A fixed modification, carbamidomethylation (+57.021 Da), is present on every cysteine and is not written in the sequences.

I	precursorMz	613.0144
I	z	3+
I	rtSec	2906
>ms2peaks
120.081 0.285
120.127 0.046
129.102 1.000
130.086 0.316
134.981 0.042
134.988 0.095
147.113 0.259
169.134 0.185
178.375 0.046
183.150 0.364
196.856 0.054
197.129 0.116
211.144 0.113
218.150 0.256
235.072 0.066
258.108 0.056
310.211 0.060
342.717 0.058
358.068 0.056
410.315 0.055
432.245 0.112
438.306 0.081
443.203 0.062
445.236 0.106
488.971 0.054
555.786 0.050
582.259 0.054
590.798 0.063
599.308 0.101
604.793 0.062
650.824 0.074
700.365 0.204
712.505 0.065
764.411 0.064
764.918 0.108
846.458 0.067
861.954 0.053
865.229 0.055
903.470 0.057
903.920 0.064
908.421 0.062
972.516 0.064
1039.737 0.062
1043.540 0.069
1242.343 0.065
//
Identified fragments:
129.10: y1-H2O
130.09: y1-NH3
147.11: y1
169.13: a2
197.13: b2
211.14: b4-NH3(2+)
218.15: y2
310.21: b3
438.31: b4
650.82: y12(2+)
700.37: y13(2+)
764.41: y14(2+)
764.92: y14(2+) 13C
972.52: y9
1043.54: y10
ID: VPLKVEQANNARDALAK - 99%
Mods: none; Chemical formula: C79H137N25O25; Calculated mass: 1836.0217 Da; Mass error: -0.2 ppm; Cleavages seen: 8 of 16; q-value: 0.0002; Organism: Mus musculus; Precursor neutral mass: 1836.021 Da

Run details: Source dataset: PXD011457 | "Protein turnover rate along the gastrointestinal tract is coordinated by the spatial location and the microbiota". The sample derives from Mus musculus. Sample details: fraction: SAX fraction pH 11. Proteolytic enzyme: trypsin. Fragmentation: HCD.